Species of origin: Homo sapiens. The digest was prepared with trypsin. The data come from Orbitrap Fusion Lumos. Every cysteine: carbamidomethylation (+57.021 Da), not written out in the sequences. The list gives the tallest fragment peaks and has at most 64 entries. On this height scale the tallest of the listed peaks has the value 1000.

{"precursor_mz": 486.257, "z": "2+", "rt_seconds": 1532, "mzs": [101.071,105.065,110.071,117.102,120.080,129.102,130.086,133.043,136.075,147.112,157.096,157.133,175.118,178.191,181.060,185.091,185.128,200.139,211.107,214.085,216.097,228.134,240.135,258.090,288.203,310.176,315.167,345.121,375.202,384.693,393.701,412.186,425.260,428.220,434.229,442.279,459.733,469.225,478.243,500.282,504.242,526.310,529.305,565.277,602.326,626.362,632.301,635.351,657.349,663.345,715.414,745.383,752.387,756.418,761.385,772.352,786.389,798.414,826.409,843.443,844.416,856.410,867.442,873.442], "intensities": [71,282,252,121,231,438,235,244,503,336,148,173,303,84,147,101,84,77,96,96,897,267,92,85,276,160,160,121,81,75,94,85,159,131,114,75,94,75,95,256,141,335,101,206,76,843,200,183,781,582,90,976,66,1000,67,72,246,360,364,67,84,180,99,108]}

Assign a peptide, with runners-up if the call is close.
SQVMTHLR
Match confidence: 0.99

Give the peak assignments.
175.118 is y1 | 288.203 is y2 | 425.260 is y3 | 526.310 is y4 | 657.349 is y5 | 756.418 is y6 | 216.097 is b2 | 315.167 is b3 | 867.442 is y7-NH3 | 434.229 is y7-NH3++ | 469.225 is VMTH internal | 101.071 is Q immonium | 110.071 is H immonium
Probably co-isolated: VQLQEAER [z=2] - 228.134 is b2 | 504.242 is y4 | 632.301 is y5 | 745.383 is y6 | 873.442 is y7